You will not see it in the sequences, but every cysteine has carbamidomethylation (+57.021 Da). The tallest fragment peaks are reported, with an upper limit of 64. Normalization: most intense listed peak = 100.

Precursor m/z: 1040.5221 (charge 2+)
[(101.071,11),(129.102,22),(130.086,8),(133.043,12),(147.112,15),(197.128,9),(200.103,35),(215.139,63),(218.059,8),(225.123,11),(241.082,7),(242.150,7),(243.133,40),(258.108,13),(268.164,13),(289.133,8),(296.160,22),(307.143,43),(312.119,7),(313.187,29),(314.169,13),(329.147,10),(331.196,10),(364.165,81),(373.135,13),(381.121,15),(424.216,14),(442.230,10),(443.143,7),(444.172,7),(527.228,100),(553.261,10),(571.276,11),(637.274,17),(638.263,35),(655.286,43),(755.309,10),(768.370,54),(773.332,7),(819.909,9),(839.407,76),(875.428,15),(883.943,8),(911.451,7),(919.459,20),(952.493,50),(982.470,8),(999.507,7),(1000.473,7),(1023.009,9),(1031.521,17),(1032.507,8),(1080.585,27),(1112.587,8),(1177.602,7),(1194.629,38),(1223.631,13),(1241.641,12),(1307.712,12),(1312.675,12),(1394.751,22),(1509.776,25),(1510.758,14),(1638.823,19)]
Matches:
  ELAQEDSLNKLALQYGCK, 99%
PTMs: only the fixed ones; Chemical formula: C89H146N24O31S; Matched intensity: 89%; Bonds covered: 16 of 17; Measured neutral mass: 2079.030 Da; Order not fixed by the main ion series: E1-L2
Annotated peaks:
147.112 y1
307.143 y2
364.165 y3
527.228 y4
655.286 y5
768.370 y6
839.407 y7
952.493 y8
1080.585 y9
1194.629 y10
1307.712 y11
1394.751 y12
1509.776 y13
1638.823 y14
819.909 y14++
883.943 y15++
919.459 y16++
243.133 b2
314.169 b3
442.230 b4
571.276 b5
773.332 b7
1241.641 b11
1312.675 b12
129.102 y1-H2O
130.086 y1-NH3
289.133 y2-H2O
638.263 y5-NH3
1177.602 y10-NH3
875.428 y15-NH3++
225.123 b2-H2O
296.160 b3-H2O
424.216 b4-H2O
553.261 b5-H2O
1223.631 b11-H2O
215.139 a2
1031.521 parent-H2O++
200.103 AQ internal
218.059 GC internal
242.150 LQ internal
258.108 QE internal
313.187 LAQ internal
329.147 AQE internal
373.135 QED internal
381.121 YGC internal
444.172 AQED internal
101.071 imm(Q)
133.043 imm(C(cam))

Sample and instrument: Fragmentation method: HCD. The peptides are synthetic standards.